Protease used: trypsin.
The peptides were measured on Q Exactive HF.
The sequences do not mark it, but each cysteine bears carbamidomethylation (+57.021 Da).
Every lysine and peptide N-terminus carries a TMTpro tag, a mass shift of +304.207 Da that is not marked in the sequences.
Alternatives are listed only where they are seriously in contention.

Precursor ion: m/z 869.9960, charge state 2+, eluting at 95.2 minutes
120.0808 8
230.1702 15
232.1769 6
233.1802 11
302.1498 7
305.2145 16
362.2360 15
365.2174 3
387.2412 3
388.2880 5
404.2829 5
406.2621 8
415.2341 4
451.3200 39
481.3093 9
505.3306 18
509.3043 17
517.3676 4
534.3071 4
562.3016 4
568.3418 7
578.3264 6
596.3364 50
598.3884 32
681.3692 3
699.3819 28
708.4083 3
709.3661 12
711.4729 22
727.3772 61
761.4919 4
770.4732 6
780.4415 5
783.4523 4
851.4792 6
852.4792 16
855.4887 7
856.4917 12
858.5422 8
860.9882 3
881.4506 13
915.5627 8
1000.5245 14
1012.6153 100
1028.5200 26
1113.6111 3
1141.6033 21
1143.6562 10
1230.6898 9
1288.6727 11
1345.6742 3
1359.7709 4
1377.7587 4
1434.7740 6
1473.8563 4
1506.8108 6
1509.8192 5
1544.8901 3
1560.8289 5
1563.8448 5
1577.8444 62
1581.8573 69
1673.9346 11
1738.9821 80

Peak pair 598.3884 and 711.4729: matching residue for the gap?
The two peaks differ by 113.0845; this matches leucine or isoleucine (L/I), residue mass 113.0841.

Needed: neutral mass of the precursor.
(m/z − 1.00728) × 2 = 1737.977 Da.

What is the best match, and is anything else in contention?
GFSMPGFLFK
Estimated probability: 99%
Other candidates: none found

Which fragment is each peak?
* 120.08 = immonium F
* 302.15 = internal PGF
* 305.21 = intact tag
* 362.24 = b1
* 415.23 = internal PGFL
* 451.32 = y1
* 481.31 = a2
* 509.30 = b2
* 562.30 = internal PGFLF
* 568.34 = a3
* 578.33 = b3-H2O
* 596.34 = b3
* 598.39 = y2
* 699.38 = a4
* 709.37 = b4-H2O
* 711.47 = y3
* 727.38 = b4
* 858.54 = y4
* 860.99 = precursor-H2O²⁺
* 881.45 = b6
* 915.56 = y5
* 1000.52 = a7
* 1012.62 = y6
* 1028.52 = b7
* 1113.61 = a8
* 1141.60 = b8
* 1143.66 = y7
* 1230.69 = y8
* 1288.67 = b9
* 1377.76 = y9
* 1738.98 = precursor

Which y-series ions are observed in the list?
y1, y2, y3, y4, y5, y6, y7, y8 and y9.

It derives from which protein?
Triple functional domain protein (Trio, F1M0Z1), residues 2207 to 2216.

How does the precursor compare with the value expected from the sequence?
Calculated m/z: 869.9959; error: +0.1 ppm.